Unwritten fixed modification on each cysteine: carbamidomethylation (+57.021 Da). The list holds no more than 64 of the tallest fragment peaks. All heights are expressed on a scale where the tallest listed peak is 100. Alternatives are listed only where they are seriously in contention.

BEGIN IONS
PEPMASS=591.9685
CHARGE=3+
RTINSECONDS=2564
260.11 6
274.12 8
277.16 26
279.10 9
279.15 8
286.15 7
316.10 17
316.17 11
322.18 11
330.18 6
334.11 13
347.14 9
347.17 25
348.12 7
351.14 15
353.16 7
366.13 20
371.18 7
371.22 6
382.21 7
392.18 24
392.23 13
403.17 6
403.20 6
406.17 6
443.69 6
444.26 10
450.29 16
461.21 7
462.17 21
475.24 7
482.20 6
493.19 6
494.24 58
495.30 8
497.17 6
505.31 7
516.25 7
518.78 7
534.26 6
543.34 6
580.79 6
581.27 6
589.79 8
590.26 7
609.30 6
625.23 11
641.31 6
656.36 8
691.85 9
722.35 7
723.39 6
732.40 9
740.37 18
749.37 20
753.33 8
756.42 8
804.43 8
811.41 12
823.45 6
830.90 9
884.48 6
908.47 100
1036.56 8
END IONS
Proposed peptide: IYDSMQKPAFVFDGR - very likely
Modified residues: none | Formula: C81H120N20O23S | Calculated monoisotopic mass: 1772.8556 Da | Precursor error: +15.8 ppm | Share of listed intensity explained: 60% | Cleavages seen: 9 of 14 | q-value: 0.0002 | Observed mass: 1772.884 Da | Order taken from the database: S4-Q6, F10-V11, D13-R15
Fragment ions: 347.17 y3, 494.24 y4, 740.37 y6, 811.41 y7, 908.47 y8, 1036.56 y9, 518.78 y9^2, 691.85 y12^2, 749.37 y13^2, 830.90 y14^2, 277.16 b2, 392.18 b3, 260.11 int MQ, 279.10 int YD, 316.10 int DSM-18, 316.17 int PAF, 334.11 int DSM, 347.14 int SMQ, 348.12 int YDS-18, 366.13 int YDS, 444.26 int KPAF, 462.17 int DSMQ, 475.24 int SMQK, 497.17 int YDSM

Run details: Sample species: Hordeum vulgare. The study characterises the proteome of barley mitotic metaphase chromosomes purified by flow cytometric sorting, testing several nuclease-assisted protein extraction and peptide fractionation protocols. Enrichment of chromosomal proteins was assessed against the original root-tip homogenate and the chromosome-depleted fraction. The sample: strain: Morex. The digesting enzyme was trypsin. The instrument in this experiment was maXis.